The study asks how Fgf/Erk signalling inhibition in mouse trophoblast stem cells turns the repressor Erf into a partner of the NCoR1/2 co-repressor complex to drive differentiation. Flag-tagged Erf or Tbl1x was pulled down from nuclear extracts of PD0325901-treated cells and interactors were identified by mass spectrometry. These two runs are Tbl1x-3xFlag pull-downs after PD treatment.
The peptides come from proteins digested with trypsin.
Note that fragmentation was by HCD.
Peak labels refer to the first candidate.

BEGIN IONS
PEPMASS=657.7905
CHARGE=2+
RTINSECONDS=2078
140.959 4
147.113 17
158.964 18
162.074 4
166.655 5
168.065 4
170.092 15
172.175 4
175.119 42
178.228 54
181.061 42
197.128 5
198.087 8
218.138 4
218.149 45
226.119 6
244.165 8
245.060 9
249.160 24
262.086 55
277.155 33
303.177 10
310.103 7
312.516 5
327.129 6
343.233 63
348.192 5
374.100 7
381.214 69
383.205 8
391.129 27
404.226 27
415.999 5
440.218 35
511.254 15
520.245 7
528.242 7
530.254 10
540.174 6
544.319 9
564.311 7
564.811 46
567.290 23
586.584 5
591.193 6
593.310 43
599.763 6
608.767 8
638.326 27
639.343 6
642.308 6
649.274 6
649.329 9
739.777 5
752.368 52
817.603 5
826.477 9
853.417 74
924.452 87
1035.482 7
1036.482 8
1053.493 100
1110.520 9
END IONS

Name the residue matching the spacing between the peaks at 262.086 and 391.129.
Taking the difference yields 129.043, in agreement with glutamate (E), residue mass 129.043.

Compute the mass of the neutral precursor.
1313.566 Da = 2 × (m/z − 1.00728).

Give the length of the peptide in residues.
11 amino acid residues.

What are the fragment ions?
175.119 → y1+
198.087 → b2-CH4SO+
245.060 → b2-NH3+
262.086 → b2+
303.177 → y2+
327.129 → b3-CH4SO+
374.100 → b3-NH3+
391.129 → b3+
404.226 → y3+
567.290 → y4+
638.326 → y5+
649.274 → precursor-NH3++
752.368 → y6+
853.417 → y7+
924.452 → y8+
1035.482 → y9-H2O+
1036.482 → y9-H2O+ isotope
1053.493 → y9+

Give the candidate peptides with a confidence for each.
  NM[Oxidation]EATNAYTQR [99%]

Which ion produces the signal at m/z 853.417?
The peak at m/z 853.417 is y7+: the last 7 residues (TNAYTQR), charge 1+.

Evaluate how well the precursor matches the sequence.
The theoretical value, m/z 657.7908, yields a relative error of -0.4 ppm.

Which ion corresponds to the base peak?
The signal at m/z 1053.493 corresponds to y9+, namely the last 9 residues (EATNAYTQR), charge 1+.

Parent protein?
Leucine zipper protein 1 (Luzp1, Q8R4U7), residues 939 to 949; the same sequence is also encoded elsewhere (other genes: 1).